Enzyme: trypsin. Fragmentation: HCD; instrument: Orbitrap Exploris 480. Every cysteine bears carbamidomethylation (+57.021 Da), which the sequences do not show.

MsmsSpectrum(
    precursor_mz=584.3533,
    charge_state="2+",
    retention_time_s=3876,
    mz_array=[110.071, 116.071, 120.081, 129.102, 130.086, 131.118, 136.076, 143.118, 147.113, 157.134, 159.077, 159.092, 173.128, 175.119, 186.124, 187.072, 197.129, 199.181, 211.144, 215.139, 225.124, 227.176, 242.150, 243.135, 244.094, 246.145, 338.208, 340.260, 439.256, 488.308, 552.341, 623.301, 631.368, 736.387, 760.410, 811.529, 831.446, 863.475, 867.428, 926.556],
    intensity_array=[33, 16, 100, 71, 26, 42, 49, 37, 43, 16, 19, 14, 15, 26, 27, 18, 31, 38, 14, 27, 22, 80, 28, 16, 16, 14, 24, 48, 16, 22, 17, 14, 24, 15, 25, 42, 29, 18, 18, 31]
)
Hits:
- LQDPLILVEK	90%
Mods: none
Calculated mass: 1166.6911 Da
Precursor error: +0.8 ppm
Explained intensity: 24%
Bond coverage: 4 of 9
Fragment assignments:
- y1-H2O, 129.102
- y1, 147.113
- y7, 811.529
- y8, 926.556
- b2, 242.150
- y1-NH3, 130.086
- b2-NH3, 225.124
- y4, 488.308